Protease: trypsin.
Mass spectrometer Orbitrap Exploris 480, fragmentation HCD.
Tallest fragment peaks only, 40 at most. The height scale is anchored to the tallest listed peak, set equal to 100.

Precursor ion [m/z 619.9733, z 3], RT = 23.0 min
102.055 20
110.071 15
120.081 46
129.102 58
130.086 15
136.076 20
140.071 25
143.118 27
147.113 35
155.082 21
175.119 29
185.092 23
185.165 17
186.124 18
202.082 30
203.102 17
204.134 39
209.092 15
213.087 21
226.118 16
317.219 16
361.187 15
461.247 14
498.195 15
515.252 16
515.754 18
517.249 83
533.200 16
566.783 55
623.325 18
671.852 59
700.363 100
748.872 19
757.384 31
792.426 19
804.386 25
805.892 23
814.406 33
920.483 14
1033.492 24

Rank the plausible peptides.
1. ETNNGPLVSDRNDELGK (90%)

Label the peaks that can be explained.
147.113 (y1) | 204.134 (y2) | 317.219 (y3) | 1033.492 (y9) | 517.249 (y9(2+)) | 566.783 (y10(2+)) | 623.325 (y11(2+)) | 671.852 (y12(2+)) | 700.363 (y13(2+)) | 757.384 (y14(2+)) | 814.406 (y15(2+)) | 129.102 (y1-H2O) | 130.086 (y1-NH3) | 186.124 (y2-H2O) | 748.872 (y14-NH3(2+)) | 805.892 (y15-NH3(2+)) | 213.087 (b2-H2O) | 498.195 (b5-H2O) | 102.055 (a1) | 203.102 (a2) | 155.082 (int. GP)